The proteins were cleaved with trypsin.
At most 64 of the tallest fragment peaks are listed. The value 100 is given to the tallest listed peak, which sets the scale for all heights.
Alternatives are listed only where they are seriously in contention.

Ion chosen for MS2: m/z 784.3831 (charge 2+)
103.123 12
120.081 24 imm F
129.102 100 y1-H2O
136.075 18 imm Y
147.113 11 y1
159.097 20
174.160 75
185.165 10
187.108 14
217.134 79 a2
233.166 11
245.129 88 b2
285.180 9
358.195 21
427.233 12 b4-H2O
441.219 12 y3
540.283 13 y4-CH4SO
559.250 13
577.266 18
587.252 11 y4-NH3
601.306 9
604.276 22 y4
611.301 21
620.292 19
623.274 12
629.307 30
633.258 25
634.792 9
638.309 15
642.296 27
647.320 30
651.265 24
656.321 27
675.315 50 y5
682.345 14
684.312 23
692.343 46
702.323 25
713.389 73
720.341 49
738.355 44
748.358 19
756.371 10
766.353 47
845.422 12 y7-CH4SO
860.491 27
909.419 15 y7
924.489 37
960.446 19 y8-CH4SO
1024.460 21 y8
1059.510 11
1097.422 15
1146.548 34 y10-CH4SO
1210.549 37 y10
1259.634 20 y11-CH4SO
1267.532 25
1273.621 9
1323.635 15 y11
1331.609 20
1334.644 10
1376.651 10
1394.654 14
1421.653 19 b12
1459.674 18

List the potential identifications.
1. PFISVDYAAYM[Oxidation]FK (0.90)

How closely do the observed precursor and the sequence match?
That is an error of +5.6 ppm, since the calculated m/z is 784.3787.